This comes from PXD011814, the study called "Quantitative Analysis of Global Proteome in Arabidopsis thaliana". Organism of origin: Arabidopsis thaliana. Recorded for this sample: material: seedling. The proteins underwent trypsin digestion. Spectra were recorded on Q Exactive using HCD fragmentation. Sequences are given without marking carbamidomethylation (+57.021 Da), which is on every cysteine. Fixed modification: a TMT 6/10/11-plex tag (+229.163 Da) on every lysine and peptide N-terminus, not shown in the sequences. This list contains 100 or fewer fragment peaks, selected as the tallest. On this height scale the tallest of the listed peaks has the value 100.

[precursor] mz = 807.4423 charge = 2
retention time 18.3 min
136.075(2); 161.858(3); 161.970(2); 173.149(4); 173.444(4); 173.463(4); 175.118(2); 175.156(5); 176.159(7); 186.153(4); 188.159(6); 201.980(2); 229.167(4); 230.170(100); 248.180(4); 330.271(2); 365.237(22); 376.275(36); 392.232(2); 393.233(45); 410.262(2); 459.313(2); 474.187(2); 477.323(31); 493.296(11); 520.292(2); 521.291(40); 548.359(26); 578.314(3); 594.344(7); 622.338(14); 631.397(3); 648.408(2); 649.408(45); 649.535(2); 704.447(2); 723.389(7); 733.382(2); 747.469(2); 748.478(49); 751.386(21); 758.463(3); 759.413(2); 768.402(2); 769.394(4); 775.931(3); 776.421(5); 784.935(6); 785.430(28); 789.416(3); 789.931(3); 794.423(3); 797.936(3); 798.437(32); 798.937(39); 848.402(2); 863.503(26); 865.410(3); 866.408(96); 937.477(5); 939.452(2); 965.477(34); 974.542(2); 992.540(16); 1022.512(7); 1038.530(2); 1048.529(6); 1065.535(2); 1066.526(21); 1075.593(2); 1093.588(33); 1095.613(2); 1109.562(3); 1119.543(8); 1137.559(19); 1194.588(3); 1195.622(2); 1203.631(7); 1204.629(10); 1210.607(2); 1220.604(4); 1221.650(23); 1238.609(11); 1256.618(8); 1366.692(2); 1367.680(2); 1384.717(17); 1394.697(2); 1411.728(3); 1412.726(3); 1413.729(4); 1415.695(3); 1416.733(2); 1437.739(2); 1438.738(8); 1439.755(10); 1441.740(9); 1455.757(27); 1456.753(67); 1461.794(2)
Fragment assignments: [(376.275, "y1 +K"), (477.323, "y2 +T"), (548.359, "y3 +A"), (649.408, "y4 +T"), (748.478, "y5 +V"), (863.503, "y6 +D"), (992.540, "y7 +E"), (1093.588, "y8 +T"), (1221.650, "y9 +Q"), (393.233, "b1 +Y"), (521.291, "b2 +Q"), (622.338, "b3 +T"), (751.386, "b4 +E"), (866.408, "b5 +D"), (965.477, "b6 +V"), (1066.526, "b7 +T"), (1137.559, "b8 +A"), (1238.609, "b9 +T"), (459.313, "y2-H2O"), (631.397, "y4-H2O"), (974.542, "y7-H2O"), (1203.631, "y9-H2O"), (1204.629, "y9-NH3"), (848.402, "b5-H2O"), (1119.543, "b8-H2O"), (1220.604, "b9-H2O"), (365.237, "a1"), (493.296, "a2"), (594.344, "a3"), (723.389, "a4"), (937.477, "a6"), (1038.530, "a7"), (1109.562, "a8"), (1210.607, "a9"), (798.437, "precursor-H2O^2"), (136.075, "immonium Y"), (230.170, "whole tag"), (798.937, "precursor-H2O^2 iso1")]
Interpretation: YQTEDVTATK [99%]
Modified residues: only the fixed ones
Molecular formula: C65[13C]8H118N14[15N]2O24
Error: -0.8 ppm
Matched intensity: 72%
Backbone bonds with an ion: 9 of 9
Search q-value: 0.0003
Neutral mass: 1612.870 Da
Residues whose order the peaks leave open: none